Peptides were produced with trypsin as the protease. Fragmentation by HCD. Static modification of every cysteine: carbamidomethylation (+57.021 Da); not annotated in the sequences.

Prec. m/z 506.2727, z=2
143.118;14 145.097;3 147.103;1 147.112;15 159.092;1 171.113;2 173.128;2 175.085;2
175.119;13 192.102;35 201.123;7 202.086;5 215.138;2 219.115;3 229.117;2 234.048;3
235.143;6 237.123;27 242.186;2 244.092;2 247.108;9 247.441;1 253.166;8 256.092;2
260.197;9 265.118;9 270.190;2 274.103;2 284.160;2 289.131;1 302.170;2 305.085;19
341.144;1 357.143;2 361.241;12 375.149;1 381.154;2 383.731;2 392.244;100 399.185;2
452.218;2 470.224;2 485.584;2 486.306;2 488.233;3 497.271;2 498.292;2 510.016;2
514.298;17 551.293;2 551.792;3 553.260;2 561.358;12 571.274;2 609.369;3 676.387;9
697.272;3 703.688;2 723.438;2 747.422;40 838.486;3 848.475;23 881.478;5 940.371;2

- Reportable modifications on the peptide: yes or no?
  Negative.

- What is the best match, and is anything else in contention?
  1) YTADSLTLK (confident)

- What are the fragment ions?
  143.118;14 [n/a] 145.097;3 [n/a] 147.103;1 [n/a] 147.112;15 [y1] 159.092;1 [n/a] 171.113;2 [n/a] 173.128;2 [n/a] 175.085;2 [n/a]
175.119;13 [n/a] 192.102;35 [n/a] 201.123;7 [n/a] 202.086;5 [n/a] 215.138;2 [n/a] 219.115;3 [n/a] 229.117;2 [n/a] 234.048;3 [n/a]
235.143;6 [n/a] 237.123;27 [a2] 242.186;2 [y2-H2O] 244.092;2 [n/a] 247.108;9 [b2-H2O] 247.441;1 [n/a] 253.166;8 [n/a] 256.092;2 [int(ADS-H2O)]
260.197;9 [y2] 265.118;9 [b2] 270.190;2 [n/a] 274.103;2 [int(ADS)] 284.160;2 [int(SLT-H2O)] 289.131;1 [n/a] 302.170;2 [int(SLT)] 305.085;19 [n/a]
341.144;1 [n/a] 357.143;2 [n/a] 361.241;12 [y3] 375.149;1 [int(TADS)] 381.154;2 [n/a] 383.731;2 [n/a] 392.244;100 [n/a] 399.185;2 [n/a]
452.218;2 [n/a] 470.224;2 [n/a] 485.584;2 [n/a] 486.306;2 [n/a] 488.233;3 [n/a] 497.271;2 [precursor-H2O^2] 498.292;2 [n/a] 510.016;2 [n/a]
514.298;17 [n/a] 551.293;2 [n/a] 551.792;3 [n/a] 553.260;2 [n/a] 561.358;12 [y5] 571.274;2 [n/a] 609.369;3 [n/a] 676.387;9 [y6]
697.272;3 [n/a] 703.688;2 [n/a] 723.438;2 [n/a] 747.422;40 [y7] 838.486;3 [n/a] 848.475;23 [y8] 881.478;5 [n/a] 940.371;2 [n/a]

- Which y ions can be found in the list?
  y1, y2, y3, y5, y6, y7 and y8.

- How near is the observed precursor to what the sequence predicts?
  Computed m/z 506.2715, giving +2.4 ppm error.

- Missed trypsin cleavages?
  None.

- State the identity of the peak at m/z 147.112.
  m/z 147.112 is identified as y1, representing the last residue (K), charge 1+.